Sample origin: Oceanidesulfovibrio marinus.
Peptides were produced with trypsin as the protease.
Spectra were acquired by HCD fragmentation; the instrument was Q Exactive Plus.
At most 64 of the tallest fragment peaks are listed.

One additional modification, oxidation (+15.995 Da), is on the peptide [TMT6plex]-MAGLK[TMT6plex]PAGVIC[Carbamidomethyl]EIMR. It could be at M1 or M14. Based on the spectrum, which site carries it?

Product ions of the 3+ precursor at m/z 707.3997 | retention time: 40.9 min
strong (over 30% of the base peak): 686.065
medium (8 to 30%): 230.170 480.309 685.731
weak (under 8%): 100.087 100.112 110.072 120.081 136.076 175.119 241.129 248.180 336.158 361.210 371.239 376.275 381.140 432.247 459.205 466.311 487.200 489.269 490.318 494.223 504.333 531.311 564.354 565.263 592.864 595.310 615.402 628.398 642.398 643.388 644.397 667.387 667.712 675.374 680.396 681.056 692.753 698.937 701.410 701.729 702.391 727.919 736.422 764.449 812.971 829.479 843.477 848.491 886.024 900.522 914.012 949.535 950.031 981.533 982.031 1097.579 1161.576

The ion evidence from b5^2 at 480.309, b10^2 at 698.937 and b12^2 at 843.477 matches a modified M14 and not a modification on M1. The modification sits at M14, so the peptide is [TMT6plex]-MAGLK[TMT6plex]PAGVIC[Carbamidomethyl]EIM[Oxidation]R.

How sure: 0.99
Fragment assignments: 175.119 -> y1; 230.170 -> tag ion; 361.210 -> b1; 371.239 -> y3-CH4SO; 432.247 -> b2; 480.309 -> b5^2; 489.269 -> b3; 564.354 -> b7^2; 592.864 -> b8^2; 642.398 -> b9^2; 686.065 -> p-CH4SO^3; 698.937 -> b10^2; 843.477 -> b12^2; 1097.579 -> y10-CH4SO; 1161.576 -> y10